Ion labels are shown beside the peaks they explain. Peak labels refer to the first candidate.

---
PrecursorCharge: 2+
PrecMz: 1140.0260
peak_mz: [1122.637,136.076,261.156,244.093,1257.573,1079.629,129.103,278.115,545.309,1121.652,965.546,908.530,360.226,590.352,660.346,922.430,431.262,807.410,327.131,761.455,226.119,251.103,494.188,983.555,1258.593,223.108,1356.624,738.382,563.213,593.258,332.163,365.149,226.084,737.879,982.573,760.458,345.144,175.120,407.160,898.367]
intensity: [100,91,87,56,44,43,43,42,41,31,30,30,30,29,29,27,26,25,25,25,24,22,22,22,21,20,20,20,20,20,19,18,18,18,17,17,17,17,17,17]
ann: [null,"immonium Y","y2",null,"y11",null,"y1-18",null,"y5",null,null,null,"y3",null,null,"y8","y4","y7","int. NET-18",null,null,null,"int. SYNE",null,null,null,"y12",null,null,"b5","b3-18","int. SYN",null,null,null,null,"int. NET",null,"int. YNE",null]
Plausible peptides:
  VSYNETTQVSTFDFDNAVNK (prob. 90%)
Mods: none
Chemical formula: C99H147N25O37
Monoisotopic mass: 2278.0390 Da
Share of listed intensity explained: 46%
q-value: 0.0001
Neutral mass: 2278.037 Da

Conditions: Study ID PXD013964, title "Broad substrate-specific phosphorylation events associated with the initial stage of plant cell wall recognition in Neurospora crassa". The analysed material came from Neurospora crassa. Peptides were generated by digestion with trypsin. Which instrument? Q Exactive.